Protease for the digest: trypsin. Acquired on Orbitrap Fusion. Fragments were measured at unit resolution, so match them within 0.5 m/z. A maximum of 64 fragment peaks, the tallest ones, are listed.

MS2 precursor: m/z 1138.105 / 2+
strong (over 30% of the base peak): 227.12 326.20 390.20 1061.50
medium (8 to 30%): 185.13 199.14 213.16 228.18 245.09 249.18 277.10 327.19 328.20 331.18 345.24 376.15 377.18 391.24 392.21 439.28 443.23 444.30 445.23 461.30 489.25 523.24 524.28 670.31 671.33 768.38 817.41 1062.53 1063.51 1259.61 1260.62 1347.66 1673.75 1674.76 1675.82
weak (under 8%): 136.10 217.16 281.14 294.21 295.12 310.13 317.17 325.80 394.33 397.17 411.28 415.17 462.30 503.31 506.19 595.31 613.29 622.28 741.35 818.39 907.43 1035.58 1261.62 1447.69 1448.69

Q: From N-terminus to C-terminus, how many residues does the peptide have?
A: 19 amino acid residues.

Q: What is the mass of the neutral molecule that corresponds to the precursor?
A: The value is 2274.195 Da, the product of (m/z − 1.00728) and 2.

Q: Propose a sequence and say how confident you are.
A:
- ILVLYPETSPTPFFFTQFK (confident)

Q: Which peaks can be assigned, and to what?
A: 136.10 Y immonium, 199.14 a2, 227.12 b2, 277.10 y2-NH3, 294.21 y2, 326.20 b3, 411.28 a4, 439.28 b4, 506.19 y4-NH3, 523.24 y4, 670.31 y5, 817.41 y6, 818.39 y6 13C, 1061.50 y8, 1062.53 y8 13C, 1259.61 y10, 1260.62 y10 13C, 1447.69 y12, 1448.69 y12 13C, 1673.75 y14, 1674.76 y14 13C

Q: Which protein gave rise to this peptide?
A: Capsular polysaccharide biosynthesis protein-like (Tery_3098, Q10ZU1), residues 361 to 379.

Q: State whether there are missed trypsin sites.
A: No site was missed.

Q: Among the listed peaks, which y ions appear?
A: y2, y4, y5, y6, y8, y10, y12 and y14.